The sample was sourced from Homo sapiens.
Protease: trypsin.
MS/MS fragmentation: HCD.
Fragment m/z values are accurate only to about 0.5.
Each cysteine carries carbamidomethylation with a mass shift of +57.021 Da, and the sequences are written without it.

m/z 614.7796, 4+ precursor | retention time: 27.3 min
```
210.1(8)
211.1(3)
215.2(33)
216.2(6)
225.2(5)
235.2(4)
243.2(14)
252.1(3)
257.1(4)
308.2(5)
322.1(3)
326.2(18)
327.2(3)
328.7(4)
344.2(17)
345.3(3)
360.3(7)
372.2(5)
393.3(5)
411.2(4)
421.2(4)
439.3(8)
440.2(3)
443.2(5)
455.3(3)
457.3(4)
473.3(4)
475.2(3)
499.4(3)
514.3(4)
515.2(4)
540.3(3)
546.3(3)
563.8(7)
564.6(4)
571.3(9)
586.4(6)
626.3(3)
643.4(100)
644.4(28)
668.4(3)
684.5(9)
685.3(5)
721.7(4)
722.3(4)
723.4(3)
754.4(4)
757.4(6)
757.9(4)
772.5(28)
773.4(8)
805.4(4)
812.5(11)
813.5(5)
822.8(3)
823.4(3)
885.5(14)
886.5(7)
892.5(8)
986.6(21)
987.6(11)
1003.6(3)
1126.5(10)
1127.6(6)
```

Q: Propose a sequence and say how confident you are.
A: SFHAAGLQMAGQMPHSHQYSDR [0.99]

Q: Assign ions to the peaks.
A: y4 = 540.3 | y5 +Q = 668.4 | y6 +H = 805.4 | y7 +S = 892.5 | y9 +PH = 1126.5 | y9²⁺ = 563.8 | y13²⁺ = 757.4 | b2 +SF = 235.2 | b3 +H = 372.2 | b4 +A = 443.2 | b5 +A = 514.3 | b6 +G = 571.3 | b8 +LQ = 812.5 | a3 = 344.2 | a10 = 986.6 | b7 or y11-H2O²⁺ = 684.5 | b8 iso1 = 813.5 | y9 iso1 = 1127.6

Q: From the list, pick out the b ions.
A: b2, b3, b4, b5, b6 and b8.